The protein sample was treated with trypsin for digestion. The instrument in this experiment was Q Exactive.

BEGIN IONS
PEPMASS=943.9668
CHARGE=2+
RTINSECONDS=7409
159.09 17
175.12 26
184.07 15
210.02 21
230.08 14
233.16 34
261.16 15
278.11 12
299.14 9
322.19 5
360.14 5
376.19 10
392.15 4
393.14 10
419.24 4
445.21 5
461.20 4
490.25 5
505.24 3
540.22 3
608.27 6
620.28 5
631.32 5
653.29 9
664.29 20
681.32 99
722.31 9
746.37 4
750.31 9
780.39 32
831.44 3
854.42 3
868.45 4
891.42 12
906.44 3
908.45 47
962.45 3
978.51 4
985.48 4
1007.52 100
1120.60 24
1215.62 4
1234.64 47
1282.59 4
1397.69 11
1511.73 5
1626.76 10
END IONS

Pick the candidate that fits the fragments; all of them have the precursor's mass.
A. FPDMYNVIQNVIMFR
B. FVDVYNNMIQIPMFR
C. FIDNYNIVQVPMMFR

Candidate C.

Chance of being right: 0.99
Marked peaks:
- 1007.52: y8
- 681.32: y5
- 1234.64: y10
- 908.45: y7
- 233.16: a2
- 780.39: y6
- 175.12: y1
- 1120.60: y9
- 664.29: y5-NH3
- 261.16: b2
- 230.08: DN internal
- 278.11: NY internal
- 891.42: y7-NH3
- 1397.69: y11
- 1626.76: y13
- 376.19: b3
- 393.14: DNY internal
- 750.31: b6-NH3
- 653.29: b5
- 360.14: PMM internal
- 322.19: y2
- 1511.73: y12
- 392.15: NYN internal
- 962.45: b8-NH3